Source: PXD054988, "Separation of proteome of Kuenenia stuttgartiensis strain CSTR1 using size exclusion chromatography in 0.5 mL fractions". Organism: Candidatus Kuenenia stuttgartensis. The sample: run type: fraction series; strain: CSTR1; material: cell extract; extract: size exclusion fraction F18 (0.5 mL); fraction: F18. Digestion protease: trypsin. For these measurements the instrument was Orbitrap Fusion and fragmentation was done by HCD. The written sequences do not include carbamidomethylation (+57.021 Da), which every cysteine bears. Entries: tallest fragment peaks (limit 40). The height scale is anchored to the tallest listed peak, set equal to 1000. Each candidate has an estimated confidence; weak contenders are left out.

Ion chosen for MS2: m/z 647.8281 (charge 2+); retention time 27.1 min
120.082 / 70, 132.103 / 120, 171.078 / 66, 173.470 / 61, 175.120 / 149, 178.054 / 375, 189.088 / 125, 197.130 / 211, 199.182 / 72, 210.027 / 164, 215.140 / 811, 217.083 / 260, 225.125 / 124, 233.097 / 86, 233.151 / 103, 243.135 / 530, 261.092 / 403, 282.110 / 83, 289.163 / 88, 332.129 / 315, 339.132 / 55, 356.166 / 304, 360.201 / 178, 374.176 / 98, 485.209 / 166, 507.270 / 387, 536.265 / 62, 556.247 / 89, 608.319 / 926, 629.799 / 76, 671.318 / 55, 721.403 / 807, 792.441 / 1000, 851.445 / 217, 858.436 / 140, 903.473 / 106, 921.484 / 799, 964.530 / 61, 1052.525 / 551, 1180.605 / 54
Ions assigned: y1 at 175.120, y2 at 289.163, y3 at 360.201, y4 at 507.270, y5 at 608.319, y6 at 721.403, y7 at 792.441, y8 at 921.484, y9 at 1052.525, b2 at 243.135, b3 at 374.176, y8-H2O at 903.473, b2-H2O at 225.125, b3-H2O at 356.166, b4-H2O at 485.209, b5-H2O at 556.247, a2 at 215.140, internal-ME-CO at 233.097, internal-ME at 261.092, internal-MEA at 332.129, Imm-F at 120.082
Plausible peptides:
1. ELMEALTFANR	near certain
Mods: none | Elemental formula: C56H91N15O18S | Calculated monoisotopic mass: 1293.6387 Da | Cleavages seen: 9 of 10 | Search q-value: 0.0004 | Protein's organism: Kuenenia stuttgartiensis | Order taken from the database: E1-L2